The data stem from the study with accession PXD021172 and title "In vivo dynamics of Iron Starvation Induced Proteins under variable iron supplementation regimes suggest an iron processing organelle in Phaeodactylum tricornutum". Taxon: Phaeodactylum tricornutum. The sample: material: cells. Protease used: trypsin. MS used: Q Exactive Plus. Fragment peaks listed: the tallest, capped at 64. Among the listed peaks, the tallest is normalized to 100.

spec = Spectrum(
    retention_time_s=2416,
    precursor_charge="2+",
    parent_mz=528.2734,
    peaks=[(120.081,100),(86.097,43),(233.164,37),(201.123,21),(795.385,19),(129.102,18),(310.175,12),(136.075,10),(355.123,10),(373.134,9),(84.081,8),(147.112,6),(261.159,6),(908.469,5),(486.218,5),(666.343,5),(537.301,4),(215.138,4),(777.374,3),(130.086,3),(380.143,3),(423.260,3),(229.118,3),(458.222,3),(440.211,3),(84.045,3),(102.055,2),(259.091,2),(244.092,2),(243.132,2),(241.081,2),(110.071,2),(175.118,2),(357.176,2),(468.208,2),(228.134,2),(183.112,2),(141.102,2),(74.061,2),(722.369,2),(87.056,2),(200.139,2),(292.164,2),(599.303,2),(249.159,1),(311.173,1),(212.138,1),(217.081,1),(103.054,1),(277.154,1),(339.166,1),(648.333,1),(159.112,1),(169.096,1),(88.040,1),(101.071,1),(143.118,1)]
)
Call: FLEENLYK [99%]
Modifications: none
Molecular formula: C50H74N10O15
Calculated monoisotopic mass: 1054.5335 Da
Precursor mass error: -1.2 ppm
Protein match: Uncharacterized protein (PTTT1_LOCUS32758, A0A8J9SCQ9)
Observed mass: 1054.532 Da
Stretches of unproven order: none
Labelled peaks: {"y1 +K": 147.112, "y2 +Y": 310.175, "y3 +L": 423.260, "y4 +N": 537.301, "y5 +E": 666.343, "y6 +E": 795.385, "y7 +L": 908.469, "b2 +FL": 261.159, "y1-H2O": 129.102, "y1-NH3": 130.086, "y2-H2O": 292.164, "y5-H2O": 648.333, "y6-H2O": 777.374, "a2": 233.164, "internal-NL-CO": 200.139, "internal-LE-CO": 215.138, "internal-NL": 228.134, "internal-EE-H2O": 241.081, "internal-LE": 243.132, "internal-EN": 244.092, "internal-LY-CO": 249.159, "internal-EE": 259.091, "internal-LY": 277.154, "internal-ENL-H2O": 339.166, "internal-EEN-H2O": 355.123, "internal-ENL": 357.176, "internal-EEN": 373.134, "internal-LEEN": 486.218, "imm(E-H2O)": 84.045, "imm(K-NH3)": 84.081, "imm(L/I)": 86.097, "imm(N)": 87.056, "imm(E)": 102.055, "imm(F)": 120.081, "imm(Y)": 136.075}